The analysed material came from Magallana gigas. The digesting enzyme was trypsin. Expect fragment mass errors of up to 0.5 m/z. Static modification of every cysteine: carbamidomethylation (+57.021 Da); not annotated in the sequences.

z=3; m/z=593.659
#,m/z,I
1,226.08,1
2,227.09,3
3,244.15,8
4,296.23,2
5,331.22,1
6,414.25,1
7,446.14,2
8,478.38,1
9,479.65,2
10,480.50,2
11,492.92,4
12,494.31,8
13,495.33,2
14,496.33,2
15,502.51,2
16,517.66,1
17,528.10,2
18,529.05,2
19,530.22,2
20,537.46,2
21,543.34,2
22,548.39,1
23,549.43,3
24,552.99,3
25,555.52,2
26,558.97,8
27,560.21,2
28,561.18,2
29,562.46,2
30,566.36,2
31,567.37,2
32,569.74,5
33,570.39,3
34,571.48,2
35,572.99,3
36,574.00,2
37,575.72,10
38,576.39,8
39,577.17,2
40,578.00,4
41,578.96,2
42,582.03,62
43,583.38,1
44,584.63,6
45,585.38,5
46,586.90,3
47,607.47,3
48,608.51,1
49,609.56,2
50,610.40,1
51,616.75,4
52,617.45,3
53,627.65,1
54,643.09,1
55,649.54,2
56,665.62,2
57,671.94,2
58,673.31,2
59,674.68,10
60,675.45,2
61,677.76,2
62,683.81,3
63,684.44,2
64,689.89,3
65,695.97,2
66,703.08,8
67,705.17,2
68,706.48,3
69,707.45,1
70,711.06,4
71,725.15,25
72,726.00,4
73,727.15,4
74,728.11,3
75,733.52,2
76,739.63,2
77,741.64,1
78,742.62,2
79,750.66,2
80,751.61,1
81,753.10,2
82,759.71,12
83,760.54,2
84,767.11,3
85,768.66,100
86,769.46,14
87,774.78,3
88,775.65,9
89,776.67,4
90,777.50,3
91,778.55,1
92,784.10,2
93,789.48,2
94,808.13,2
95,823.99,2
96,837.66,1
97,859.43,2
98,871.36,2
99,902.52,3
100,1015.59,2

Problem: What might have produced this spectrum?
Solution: DQSTDGATLLAVLPIHK
Confidence: near certain, 99%

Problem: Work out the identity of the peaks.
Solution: 227.09 is b2-NH3, 244.15 is b2, 494.31 is y4, 495.33 is y4 isotope, 552.99 is y10++, 576.39 is a6, 607.47 is y5, 608.51 is y5 isotope, 674.68 is y13++, 706.48 is y6, 707.45 is y6 isotope, 725.15 is y14++, 759.71 is y15-H2O++ or y7-H2O, 768.66 is y15++

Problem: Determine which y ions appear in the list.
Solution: y4, y5, y6, y10, y13, y14 and y15.

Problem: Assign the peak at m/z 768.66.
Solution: Assignment for m/z 768.66: y15++, i.e. the last 15 residues (STDGATLLAVLPIHK), charge 2+.

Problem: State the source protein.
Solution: G-protein coupled receptors family 3 profile domain-containing protein (A0A8W8K829), residues 22 to 38.

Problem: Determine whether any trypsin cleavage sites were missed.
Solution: The peptide contains none.